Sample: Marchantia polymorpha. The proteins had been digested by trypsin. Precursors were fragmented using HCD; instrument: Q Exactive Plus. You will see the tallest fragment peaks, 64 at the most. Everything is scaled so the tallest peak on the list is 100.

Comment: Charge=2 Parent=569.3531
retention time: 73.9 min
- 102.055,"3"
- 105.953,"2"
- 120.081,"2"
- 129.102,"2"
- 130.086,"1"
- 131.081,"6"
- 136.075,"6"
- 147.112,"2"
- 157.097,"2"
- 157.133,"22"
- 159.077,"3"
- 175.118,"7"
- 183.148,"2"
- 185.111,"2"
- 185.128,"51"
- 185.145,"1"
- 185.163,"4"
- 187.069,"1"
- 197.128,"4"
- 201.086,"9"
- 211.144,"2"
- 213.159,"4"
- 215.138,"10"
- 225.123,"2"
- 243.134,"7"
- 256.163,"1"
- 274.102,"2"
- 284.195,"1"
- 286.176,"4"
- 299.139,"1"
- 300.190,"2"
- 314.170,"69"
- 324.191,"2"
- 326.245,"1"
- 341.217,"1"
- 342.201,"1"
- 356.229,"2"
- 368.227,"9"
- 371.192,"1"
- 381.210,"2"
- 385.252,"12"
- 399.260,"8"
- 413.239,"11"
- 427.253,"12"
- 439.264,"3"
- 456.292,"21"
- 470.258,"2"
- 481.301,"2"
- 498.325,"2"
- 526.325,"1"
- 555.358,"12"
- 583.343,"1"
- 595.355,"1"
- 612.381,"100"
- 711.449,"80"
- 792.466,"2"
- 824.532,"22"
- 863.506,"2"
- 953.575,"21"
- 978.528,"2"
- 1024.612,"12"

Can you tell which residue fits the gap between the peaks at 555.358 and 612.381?
For a gap of 57.023, the match is glycine (G), with residue mass 57.021.

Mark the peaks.
175.118 [y1 +R]; 385.252 [y3 +PI]; 456.292 [y4 +A]; 555.358 [y5 +V]; 612.381 [y6 +G]; 711.449 [y7 +V]; 356.229 [y7^2]; 824.532 [y8 +I]; 953.575 [y9 +E]; 1024.612 [y10 +A]; 185.128 [b2 +IA]; 314.170 [b3 +E]; 427.253 [b4 +I]; 526.325 [b5 +V]; 583.343 [b6 +G]; 368.227 [y3-NH3]; 439.264 [y4-NH3]; 595.355 [y6-NH3]; 157.133 [a2]; 286.176 [a3]; 399.260 [a4]; 498.325 [a5]; 129.102 [internal-VG-CO]; 157.097 [internal-VG]; 183.148 [internal-PI-CO]; 185.163 [internal-IV-CO]; 201.086 [internal-AE]; 211.144 [internal-PI]; 213.159 [internal-IV]; 215.138 [internal-EI-CO]; 225.123 [internal-EI-H2O]; 243.134 [internal-EI]; 256.163 [internal-VGV]; 324.191 [internal-EIV-H2O]; 342.201 [internal-EIV]; 413.239 [internal-AEIV]; 102.055 [imm E]

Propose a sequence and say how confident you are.
IAEIVGVAPIR (confident, 99%)